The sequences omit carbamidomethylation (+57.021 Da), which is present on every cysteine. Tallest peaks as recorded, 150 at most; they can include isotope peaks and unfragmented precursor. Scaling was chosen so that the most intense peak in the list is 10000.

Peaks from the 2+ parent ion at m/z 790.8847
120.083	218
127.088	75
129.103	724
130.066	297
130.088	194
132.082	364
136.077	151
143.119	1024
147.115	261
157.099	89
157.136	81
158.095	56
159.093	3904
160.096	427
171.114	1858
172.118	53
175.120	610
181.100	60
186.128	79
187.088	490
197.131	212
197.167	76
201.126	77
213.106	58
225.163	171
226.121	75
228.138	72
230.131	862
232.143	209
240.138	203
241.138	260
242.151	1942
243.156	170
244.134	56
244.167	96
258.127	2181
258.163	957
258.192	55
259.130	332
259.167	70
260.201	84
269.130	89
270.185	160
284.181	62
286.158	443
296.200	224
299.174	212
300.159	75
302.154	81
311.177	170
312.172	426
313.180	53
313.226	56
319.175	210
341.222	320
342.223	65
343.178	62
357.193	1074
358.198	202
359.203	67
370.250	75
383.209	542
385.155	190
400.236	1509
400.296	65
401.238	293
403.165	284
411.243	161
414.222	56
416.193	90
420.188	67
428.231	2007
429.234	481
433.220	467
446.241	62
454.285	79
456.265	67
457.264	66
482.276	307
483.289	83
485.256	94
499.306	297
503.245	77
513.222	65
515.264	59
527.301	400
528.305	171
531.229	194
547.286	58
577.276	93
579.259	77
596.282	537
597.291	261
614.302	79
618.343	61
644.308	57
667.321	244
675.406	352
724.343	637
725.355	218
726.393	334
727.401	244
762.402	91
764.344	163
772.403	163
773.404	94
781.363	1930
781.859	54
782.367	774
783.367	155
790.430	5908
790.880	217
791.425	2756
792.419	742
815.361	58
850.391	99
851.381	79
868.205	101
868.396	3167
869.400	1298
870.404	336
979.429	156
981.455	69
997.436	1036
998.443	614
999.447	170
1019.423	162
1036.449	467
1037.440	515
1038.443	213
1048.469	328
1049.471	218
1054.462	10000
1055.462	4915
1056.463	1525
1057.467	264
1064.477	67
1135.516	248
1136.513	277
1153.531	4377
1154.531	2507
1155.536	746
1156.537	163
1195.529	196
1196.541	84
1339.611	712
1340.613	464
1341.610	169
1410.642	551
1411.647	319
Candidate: AVAWVGESGGAYNSGR
Confidence: 99%
Formula: C68H101N21O23; Monoisotopic mass: 1579.7379 Da; Share of listed intensity explained: 75%; Precursor neutral mass: 1579.755 Da; Order not fixed by the main ion series: A1-V2
What each peak is: y11 at 1054.462; y11 iso1 at 1055.462; y12 at 1153.531; imm W at 159.093; y9 at 868.396; y12 iso1 at 1154.531; int(AW) at 258.127; b4 at 428.231; b3 at 242.151; y8 at 781.363; b2 at 171.114; y11 iso2 at 1056.463; a4 at 400.236; y9 iso1 at 869.400; int(VAW) at 357.193; y10 at 997.436; a2 at 143.119; int(WV-CO) at 258.163; int(AW-CO) at 230.131; y8 iso1 at 782.367; y12 iso2 at 1155.536; int(VG-CO) at 129.103; y13 at 1339.611; y7 at 724.343; y10 iso1 at 998.443; y1 at 175.120; y14 at 1410.642; y5 at 596.282; y11-NH3 at 1037.440; b4 iso1 at 429.234; y4 at 433.220; y11-H2O at 1036.449; y13 iso1 at 1340.613; int(WV) at 286.158; imm W iso1 at 160.096; b5 at 527.301; y9 iso2 at 870.404; int(AW) iso1 at 259.130; y14 iso1 at 1411.647; a5 at 499.306; a4 iso1 at 401.238; y12-NH3 at 1136.513; y11 iso3 at 1057.467; y5 iso1 at 597.291; y12-H2O at 1135.516; y6 at 667.321; prec^2 at 790.880; y11-NH3 iso1 at 1038.443; y3 at 319.175; y2 at 232.143; int(VAW) iso1 at 358.198; b5 iso1 at 528.305; b3 iso1 at 243.156; y10 iso2 at 999.447; y13 iso2 at 1341.610; y8-NH3 at 764.344; y12 iso3 at 1156.537; y10-H2O at 979.429; y8 iso2 at 783.367; imm Y at 136.077; y9-H2O at 850.391; y4-NH3 at 416.193; int(VG) at 157.099; y5-NH3 at 579.259; int(WV-CO) iso1 at 259.167; int(VAW) iso2 at 359.203; int(VAWV) at 456.265; int(WVG) at 343.178; y1-NH3 at 158.095; b2 iso1 at 172.118

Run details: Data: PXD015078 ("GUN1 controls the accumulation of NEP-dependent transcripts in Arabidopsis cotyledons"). The biological source of the sample is Arabidopsis thaliana. Sample details: strain: Col-0; genotype: wild type; material: seedlings (cotyledons); treatment: lincomycin; time: 6 days after sowing; extract: soluble protein fraction. Protein cleavage by trypsin. Acquisition instrument: Q Exactive.